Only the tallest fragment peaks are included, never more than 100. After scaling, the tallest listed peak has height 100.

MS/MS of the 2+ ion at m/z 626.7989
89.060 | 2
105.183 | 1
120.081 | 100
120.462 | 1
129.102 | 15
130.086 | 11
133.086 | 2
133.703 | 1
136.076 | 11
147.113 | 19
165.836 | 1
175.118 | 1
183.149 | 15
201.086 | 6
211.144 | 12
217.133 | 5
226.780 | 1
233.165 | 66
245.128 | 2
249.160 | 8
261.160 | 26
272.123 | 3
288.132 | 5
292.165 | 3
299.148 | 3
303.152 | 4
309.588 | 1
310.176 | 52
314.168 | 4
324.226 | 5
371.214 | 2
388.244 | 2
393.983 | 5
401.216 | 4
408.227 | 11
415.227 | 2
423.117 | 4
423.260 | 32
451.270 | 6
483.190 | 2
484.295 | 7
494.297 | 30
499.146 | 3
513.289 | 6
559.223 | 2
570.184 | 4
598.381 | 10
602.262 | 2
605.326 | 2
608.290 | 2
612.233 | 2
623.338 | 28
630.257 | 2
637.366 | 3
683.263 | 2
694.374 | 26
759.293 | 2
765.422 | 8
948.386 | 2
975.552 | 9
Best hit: FLFC[Trioxidation]AEAIYK
ID confidence: highly likely
PTMs: trioxidation on C4
Chemical formula: C59H85N11O17S
Monoisotopic mass: 1251.5846 Da
Mass error: -1.0 ppm
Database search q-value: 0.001
Neutral mass: 1251.583 Da
Peak labels: 120.081 [imm(F)], 233.165 [a2], 310.176 [y2], 423.260 [y3], 494.297 [y4], 623.338 [y5], 694.374 [y6], 261.160 [b2], 147.113 [y1], 129.102 [y1-H2O], 130.086 [y1-NH3], 408.227 [b3], 136.076 [imm(Y)], 201.086 [int. AE], 423.117 [int. C[Trioxidation]AEA], 272.123 [int. AEA], 499.146 [int. FC[Trioxidation]AE], 292.165 [y2-H2O], 759.293 [b6], 602.262 [a5], 559.223 [b4], 483.190 [int. LFC[Trioxidation]A], 605.326 [y5-H2O], 630.257 [b5]

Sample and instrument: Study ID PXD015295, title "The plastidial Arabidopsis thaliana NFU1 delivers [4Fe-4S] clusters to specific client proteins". The sample comes from Arabidopsis thaliana. Recorded for this sample: material: seedlings; time: 14 days; extract: anti-GFP co-immunoprecipitate. Proteins were digested with trypsin. Which instrument? Q Exactive. Fragment m/z values are singly charged equivalents where a charge could be assigned, and as recorded otherwise.